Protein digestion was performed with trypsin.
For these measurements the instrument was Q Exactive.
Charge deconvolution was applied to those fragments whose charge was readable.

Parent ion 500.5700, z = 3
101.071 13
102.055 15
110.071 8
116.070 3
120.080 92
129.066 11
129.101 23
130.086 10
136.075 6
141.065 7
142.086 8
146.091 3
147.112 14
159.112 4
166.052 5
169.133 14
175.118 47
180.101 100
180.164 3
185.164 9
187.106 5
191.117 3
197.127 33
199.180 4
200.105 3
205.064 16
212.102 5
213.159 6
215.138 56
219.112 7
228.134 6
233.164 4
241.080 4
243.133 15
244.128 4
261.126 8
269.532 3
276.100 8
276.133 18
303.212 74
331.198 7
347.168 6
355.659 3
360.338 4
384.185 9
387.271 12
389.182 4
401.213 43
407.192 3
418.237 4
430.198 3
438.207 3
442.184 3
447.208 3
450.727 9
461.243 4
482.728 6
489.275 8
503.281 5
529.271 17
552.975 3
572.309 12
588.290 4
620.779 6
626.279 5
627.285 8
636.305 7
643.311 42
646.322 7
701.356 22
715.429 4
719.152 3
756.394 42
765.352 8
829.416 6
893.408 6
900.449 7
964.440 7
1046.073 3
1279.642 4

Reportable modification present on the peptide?
Yes, record oxidation on M2 and oxidation on M9.

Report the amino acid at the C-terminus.
Arginine (R)

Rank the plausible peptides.
1. LM[Oxidation]GAFAQEM[Oxidation]ADKR (prob. 99%)

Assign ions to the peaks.
175.118 (y1 +R), 303.212 (y2 +K), 418.237 (y3 +D), 489.275 (y4 +A), 636.305 (y5 +M[Oxidation]), 765.352 (y6 +E), 893.408 (y7 +Q), 447.208 (y7++), 964.440 (y8 +A), 482.728 (y8++), 261.126 (b2 +LM[Oxidation]), 389.182 (b4 +GA), 401.213 (y3-NH3), 572.309 (y5-CH4SO), 701.356 (y6-CH4SO), 829.416 (y7-CH4SO), 438.207 (y7-H2O++), 900.449 (y8-CH4SO), 450.727 (y8-CH4SO++), 197.127 (b2-CH4SO), 276.100 (M[Oxidation]GA internal), 276.133 (GAF internal), 347.168 (FAQ internal), 101.071 (imm. Q), 102.055 (imm. E), 120.080 (imm. F)

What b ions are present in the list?
b2 and b4.

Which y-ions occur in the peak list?
y1, y2, y3, y4, y5, y6, y7 and y8.

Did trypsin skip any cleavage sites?
Yes, 1; the enzyme did not cut after K12.

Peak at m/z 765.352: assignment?
The peak at m/z 765.352 is assigned to y6, which represents the last 6 residues (EMADKR), charge 1+.